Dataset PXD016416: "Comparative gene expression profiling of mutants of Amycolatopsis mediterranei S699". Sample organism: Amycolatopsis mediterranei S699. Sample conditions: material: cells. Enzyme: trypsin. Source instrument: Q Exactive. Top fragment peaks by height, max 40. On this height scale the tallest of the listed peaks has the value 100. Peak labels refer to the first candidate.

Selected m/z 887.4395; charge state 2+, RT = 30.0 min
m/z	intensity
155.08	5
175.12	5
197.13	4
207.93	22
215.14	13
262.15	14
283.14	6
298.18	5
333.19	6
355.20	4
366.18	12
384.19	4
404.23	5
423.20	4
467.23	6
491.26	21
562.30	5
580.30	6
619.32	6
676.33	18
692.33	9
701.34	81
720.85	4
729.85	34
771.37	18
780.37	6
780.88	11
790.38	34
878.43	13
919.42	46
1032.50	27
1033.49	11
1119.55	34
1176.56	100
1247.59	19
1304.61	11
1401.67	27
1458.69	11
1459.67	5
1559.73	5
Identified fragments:
* 175.12 = y1
* 262.15 = y2
* 333.19 = y3
* 404.23 = y4
* 491.26 = y5
* 619.32 = y6
* 676.33 = y7
* 790.38 = y8
* 919.42 = y9
* 1032.50 = y10
* 1119.55 = y11
* 1176.56 = y12
* 1247.59 = y13
* 1304.61 = y14
* 1401.67 = y15
* 701.34 = y15^2
* 1458.69 = y16
* 729.85 = y16^2
* 1559.73 = y17
* 780.37 = y17^2
* 215.14 = b2
* 692.33 = y15-H2O^2
* 720.85 = y16-H2O^2
* 771.37 = y17-H2O^2
* 197.13 = b2-H2O
* 298.18 = b3-H2O
* 355.20 = b4-H2O
* 580.30 = b7-H2O
* 878.43 = parent-H2O^2
* 155.08 = int GP
* 283.14 = int GPGA
Shortlist:
1) ITTGPGAGSIENGQSAASR (very strong)
Molecular formula: C71H120N24O29
Calculated monoisotopic mass: 1772.8653 Da
Bonds covered: 17 of 18
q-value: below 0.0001
Protein match: PPE family domain-containing protein (RAM_47700, A0A9R0PC49)
Protein positions: 41-59
Taxon: Amycolatopsis mediterranei
Neutral mass: 1772.864 Da